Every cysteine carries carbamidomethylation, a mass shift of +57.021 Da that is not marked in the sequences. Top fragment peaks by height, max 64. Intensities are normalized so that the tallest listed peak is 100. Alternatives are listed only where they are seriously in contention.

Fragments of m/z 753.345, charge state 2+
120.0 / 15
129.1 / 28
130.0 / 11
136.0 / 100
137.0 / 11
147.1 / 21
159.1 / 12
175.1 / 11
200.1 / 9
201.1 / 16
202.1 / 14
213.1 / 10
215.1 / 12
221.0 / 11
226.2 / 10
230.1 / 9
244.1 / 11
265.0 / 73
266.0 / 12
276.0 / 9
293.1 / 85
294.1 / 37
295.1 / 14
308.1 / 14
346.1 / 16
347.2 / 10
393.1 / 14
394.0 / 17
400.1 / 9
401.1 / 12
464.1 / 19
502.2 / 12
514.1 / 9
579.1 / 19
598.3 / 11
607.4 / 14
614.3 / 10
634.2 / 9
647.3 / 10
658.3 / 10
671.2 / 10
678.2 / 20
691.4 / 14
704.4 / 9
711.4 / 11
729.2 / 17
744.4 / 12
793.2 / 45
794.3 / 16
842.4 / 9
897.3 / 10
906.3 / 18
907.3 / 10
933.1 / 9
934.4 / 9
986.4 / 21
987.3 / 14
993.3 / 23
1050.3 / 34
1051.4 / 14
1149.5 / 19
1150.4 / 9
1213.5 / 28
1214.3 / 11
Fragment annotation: 147.1 [y1], 265.0 [a2], 276.0 [y2-18], 293.1 [b2], 393.1 [y3], 464.1 [y4], 579.1 [y5], 607.4 [y11^2], 678.2 [y6], 744.4 [parent-18^2], 793.2 [y7], 794.3 [y7 13C], 906.3 [y8], 907.3 [y8 13C], 993.3 [y9], 1050.3 [y10], 1051.4 [y10 13C], 1213.5 [y11], 1214.3 [y11 13C]
Top candidate: YEYGSIDVDAVM[+15.9949]K (very high)
Calculated mass: 1504.6756 Da; Bonds covered: 10 of 12; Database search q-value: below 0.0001; From protein: Integrator complex subunit 9 (IntS9, Q95TS5); Position in protein: 580-592; Precursor neutral mass: 1504.675 Da

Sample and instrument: The study's record names Drosophila melanogaster and Homo sapiens. Experimental condition: strain: S2. Peptides were produced with trypsin as the protease. Data acquired on Orbitrap Fusion. Fragment m/z values are accurate only to about 0.5.